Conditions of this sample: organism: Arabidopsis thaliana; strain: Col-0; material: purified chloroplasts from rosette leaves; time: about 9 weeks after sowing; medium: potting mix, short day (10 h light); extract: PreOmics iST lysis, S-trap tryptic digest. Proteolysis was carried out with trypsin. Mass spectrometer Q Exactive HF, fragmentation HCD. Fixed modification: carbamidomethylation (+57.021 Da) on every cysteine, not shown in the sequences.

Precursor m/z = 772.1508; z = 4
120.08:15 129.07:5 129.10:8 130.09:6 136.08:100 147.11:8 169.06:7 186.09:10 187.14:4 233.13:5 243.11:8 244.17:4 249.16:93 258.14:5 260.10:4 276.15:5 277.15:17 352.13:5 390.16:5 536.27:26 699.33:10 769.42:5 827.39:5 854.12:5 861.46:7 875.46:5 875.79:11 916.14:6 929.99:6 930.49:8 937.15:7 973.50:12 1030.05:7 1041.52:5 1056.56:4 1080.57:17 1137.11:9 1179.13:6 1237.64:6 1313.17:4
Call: YIGQGFM(ox)ITLSHTNRLPVTIQYPYEK (99%)
Calculated mass: 3084.5743 Da
Error: -0.1 ppm
Matched intensity: 88%
From protein: NAD(P)H-quinone oxidoreductase subunit I, chloroplastic (ndhI, P56755)
Residues: 21-46
Precursor neutral mass: 3084.574 Da
Fragment annotation: y1 (147.11), y2 (276.15), y4 (536.27), y5 (699.33), y6 (827.39), y8 (1041.52), y10 (1237.64), y14++ (861.46), y15++ (929.99), y17++ (1030.05), y18++ (1080.57), y19++ (1137.11), y22+++ (875.46), y24+++ (937.15), b2 (277.15), b17++ (973.50), y1-H2O (129.10), y1-NH3 (130.09), y2-H2O (258.14), a2 (249.16), int(GQ) (186.09), int(GQG) (243.11), int(GFM(ox)) (352.13), int(PYE) (390.16), immonium F (120.08), immonium Y (136.08), y22+++ M+1 (875.79), y15++ M+1 (930.49)